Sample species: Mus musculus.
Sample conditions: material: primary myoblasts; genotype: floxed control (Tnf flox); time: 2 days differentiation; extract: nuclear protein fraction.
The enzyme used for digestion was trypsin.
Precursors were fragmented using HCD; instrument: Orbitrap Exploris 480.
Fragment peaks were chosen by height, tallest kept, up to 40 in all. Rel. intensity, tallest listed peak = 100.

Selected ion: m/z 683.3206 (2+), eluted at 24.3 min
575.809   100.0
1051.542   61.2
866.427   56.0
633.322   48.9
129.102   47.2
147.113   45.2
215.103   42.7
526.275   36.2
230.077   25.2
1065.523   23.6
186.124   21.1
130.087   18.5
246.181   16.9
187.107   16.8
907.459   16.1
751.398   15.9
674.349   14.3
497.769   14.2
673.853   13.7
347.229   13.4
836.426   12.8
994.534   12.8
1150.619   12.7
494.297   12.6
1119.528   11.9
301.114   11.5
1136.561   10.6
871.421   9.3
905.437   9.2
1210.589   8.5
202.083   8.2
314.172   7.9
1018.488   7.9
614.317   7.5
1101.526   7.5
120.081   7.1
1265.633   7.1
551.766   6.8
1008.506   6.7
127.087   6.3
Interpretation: NDAGTASC[Carbamidomethyl]SIELK
Certainty: 99%
Mods: carbamidomethylation on C8 | Theoretical neutral mass: 1364.6242 Da | Mass error: +1.8 ppm | Explained intensity: 29% | Cleavages seen: 6 of 12 | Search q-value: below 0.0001 | Source protein: Titin (Ttn, A2ASS6) | Position in protein: 5826-5838 | Measured neutral mass: 1364.627 Da
Peak assignments:
129.10 y1-18
130.09 y1-17
147.11 y1
202.08 a2
230.08 b2
301.11 b3
836.43 y7
907.46 y8
1008.51 y9
1065.52 y10
1119.53 y11-17
1136.56 y11